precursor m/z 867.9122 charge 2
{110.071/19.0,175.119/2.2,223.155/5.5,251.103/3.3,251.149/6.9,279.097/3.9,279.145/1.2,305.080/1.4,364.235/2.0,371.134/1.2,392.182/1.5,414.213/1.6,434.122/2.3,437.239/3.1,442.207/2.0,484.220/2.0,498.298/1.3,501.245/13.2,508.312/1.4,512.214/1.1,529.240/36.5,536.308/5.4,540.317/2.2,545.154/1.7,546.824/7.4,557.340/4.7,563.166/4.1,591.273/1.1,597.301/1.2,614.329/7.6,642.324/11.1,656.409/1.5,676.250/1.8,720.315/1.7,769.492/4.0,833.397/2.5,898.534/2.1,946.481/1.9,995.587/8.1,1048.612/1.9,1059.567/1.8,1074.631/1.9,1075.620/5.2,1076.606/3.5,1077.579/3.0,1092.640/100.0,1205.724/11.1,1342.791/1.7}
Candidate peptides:
1) [Formyl]-M[Oxidation]EEEILLLEDQNSK, about even, 40%
Peaks accounted for:
  305.080 b2+
  434.122 b3+
  545.154 b4-H2O+
  563.166 b4+
  591.273 y5+
  676.250 b5+
  720.315 y6+
  833.397 y7+
  946.481 y8+
  1059.567 y9+

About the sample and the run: For digestion, trypsin was used. Which instrument and fragmentation? Orbitrap Fusion Lumos and HCD.